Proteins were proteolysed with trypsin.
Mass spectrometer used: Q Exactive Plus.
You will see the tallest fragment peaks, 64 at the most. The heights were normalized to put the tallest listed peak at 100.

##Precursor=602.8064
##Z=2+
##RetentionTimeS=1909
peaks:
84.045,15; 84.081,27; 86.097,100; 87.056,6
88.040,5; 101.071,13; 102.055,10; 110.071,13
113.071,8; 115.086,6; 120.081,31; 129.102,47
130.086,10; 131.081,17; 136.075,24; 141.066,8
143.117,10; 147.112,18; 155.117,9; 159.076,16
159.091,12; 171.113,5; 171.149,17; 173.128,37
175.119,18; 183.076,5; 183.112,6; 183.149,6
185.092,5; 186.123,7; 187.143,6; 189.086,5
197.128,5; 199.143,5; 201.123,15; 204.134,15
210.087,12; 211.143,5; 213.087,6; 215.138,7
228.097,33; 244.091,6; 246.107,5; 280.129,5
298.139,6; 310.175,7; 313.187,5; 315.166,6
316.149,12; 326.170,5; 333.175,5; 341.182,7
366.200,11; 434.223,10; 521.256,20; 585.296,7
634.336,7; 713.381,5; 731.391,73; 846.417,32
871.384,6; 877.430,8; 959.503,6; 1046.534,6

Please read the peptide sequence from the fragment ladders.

The 2+ precursor ion, m/z 602.8064, has neutral mass 1203.598 Da.

We read the y series from the C-terminus, starting from water plus a proton (19.018):
y1 147.112: +128.094 = K
y2 204.134: +57.022 = G
y3 333.175: +129.041 = E
y4 434.223: +101.048 = T
y5 521.256: +87.033 = S
y6 634.336: +113.080 = L/I
y7 731.391: +97.055 = P
y8 846.417: +115.026 = D
y9 959.503: +113.086 = L/I
y10 1046.534: +87.031 = S
MH+ minus the last y ion: 158.07 = a mass that would fit A + S, or G + T

b ions, from the N-terminus, starting at a proton (1.007):
b2 159.076: +158.069 = a mass that would fit A + S, or G + T
b3 246.107: +87.031 = S

Result: [gap 158.069]SLDPLSTEGK, incomplete where a mass is shown. L stands for leucine or isoleucine, which have the same mass.

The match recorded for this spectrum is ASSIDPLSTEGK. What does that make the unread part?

158.069: AS, 158.069 by calculation
Its calculated mass is 1203.598 Da, and the precursor gives 1203.598.

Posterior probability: 99%
What each peak is: immonium E-H2O 84.045, immonium K-NH3 84.081, immonium L/I 86.097, immonium D 88.040, immonium E 102.055, y1-H2O 129.102, y1-NH3 130.086, a2 131.081, b2-H2O 141.066, y1 147.112, b2 159.076, internal SI-CO 173.128, internal SI-H2O 183.112, internal PL-CO 183.149, internal DP-CO 185.092, y2-H2O 186.123, internal ST 189.086, internal SI 201.123, y2 204.134, internal PL 211.143, internal DP 213.087, b3-H2O 228.097, b3 246.107, y3-H2O 315.166, y3-NH3 316.149, internal IDP 326.170, y3 333.175, b4-H2O 341.182, y7++ 366.200, y4 434.223, y5 521.256, y6 634.336, y7-H2O 713.381, y7 731.391, y8 846.417, y9 959.503, y10 1046.534